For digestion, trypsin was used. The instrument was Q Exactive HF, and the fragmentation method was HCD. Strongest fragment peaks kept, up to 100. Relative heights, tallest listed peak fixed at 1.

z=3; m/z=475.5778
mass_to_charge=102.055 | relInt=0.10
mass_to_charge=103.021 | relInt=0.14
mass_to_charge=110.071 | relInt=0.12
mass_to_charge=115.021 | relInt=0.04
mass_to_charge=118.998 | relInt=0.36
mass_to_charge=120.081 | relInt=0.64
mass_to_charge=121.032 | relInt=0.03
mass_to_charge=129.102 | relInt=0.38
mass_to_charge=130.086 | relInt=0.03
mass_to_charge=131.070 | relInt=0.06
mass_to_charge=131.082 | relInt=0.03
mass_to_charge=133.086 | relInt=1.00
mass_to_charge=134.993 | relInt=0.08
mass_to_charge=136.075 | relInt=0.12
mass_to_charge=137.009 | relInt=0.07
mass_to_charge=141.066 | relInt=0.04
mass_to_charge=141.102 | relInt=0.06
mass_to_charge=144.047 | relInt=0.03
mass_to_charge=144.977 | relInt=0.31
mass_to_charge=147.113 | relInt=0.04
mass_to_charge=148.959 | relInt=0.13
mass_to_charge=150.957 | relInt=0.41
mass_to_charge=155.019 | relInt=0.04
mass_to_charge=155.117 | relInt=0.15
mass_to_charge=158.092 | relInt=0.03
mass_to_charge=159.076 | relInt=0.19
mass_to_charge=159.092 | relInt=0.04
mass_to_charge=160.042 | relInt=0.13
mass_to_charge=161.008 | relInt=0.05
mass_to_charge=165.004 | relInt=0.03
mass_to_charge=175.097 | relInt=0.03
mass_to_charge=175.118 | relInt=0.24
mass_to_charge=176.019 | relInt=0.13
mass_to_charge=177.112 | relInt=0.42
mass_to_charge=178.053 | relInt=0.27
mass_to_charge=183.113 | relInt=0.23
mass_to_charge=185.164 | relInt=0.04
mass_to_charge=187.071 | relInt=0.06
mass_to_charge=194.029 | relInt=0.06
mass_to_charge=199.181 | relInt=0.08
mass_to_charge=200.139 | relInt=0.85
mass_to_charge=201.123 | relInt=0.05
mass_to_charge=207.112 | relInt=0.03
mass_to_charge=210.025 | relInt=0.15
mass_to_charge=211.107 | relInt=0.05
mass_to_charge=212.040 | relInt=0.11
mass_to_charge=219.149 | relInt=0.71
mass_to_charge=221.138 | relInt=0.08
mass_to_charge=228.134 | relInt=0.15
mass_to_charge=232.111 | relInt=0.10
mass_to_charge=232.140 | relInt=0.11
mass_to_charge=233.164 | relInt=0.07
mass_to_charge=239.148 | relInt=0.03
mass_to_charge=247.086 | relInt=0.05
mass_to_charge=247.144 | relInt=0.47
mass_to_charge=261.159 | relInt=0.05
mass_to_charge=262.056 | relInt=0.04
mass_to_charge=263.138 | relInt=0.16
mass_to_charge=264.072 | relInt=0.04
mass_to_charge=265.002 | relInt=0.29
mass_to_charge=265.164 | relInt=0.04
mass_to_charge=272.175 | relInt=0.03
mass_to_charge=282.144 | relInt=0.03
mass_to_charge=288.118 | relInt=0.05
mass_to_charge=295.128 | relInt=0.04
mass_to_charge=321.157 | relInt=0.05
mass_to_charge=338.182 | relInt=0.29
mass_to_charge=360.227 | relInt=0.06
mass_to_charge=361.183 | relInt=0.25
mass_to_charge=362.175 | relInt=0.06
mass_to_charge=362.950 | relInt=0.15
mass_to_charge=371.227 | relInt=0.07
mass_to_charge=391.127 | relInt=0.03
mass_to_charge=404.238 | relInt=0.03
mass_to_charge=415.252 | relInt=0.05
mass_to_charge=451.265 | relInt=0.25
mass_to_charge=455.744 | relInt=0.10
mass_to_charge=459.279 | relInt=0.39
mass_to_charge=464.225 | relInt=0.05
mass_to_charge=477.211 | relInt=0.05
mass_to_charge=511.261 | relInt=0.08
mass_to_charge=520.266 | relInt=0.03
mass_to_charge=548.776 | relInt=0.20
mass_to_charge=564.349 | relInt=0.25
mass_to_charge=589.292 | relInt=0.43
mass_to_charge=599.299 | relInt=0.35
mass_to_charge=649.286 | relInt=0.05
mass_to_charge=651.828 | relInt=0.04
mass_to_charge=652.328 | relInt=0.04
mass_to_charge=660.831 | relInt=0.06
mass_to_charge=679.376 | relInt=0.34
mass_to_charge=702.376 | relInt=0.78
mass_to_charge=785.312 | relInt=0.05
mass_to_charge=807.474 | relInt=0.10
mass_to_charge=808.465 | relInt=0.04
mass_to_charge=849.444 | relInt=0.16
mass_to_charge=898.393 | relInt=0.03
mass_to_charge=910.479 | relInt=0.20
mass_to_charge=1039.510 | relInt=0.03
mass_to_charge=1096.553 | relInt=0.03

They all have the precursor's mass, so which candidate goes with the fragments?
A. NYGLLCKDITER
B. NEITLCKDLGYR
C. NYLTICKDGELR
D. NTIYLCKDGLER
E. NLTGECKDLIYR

The answer is NLTGECKDLIYR, option E. How many b and y ions does each candidate match? 1 for A, 2 for B, 2 for C, 4 for D and 14 for E.

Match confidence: 99%
Peak identities:
  200.139 a2
  599.299 y10²⁺
  679.376 y5
  338.182 y2
  451.265 y3
  564.349 y4
  175.118 y1
  548.776 y9²⁺
  910.479 y7
  228.134 b2
  136.075 immonium Y
  102.055 immonium E
  455.744 y7²⁺
  807.474 y6
  511.261 y8-H2O²⁺
  288.118 TGE internal
  321.157 y2-NH3
  211.107 b2-NH3
  158.092 y1-NH3
  404.238 y6²⁺
  1096.553 y9
  520.266 y8²⁺
  391.127 TGEC internal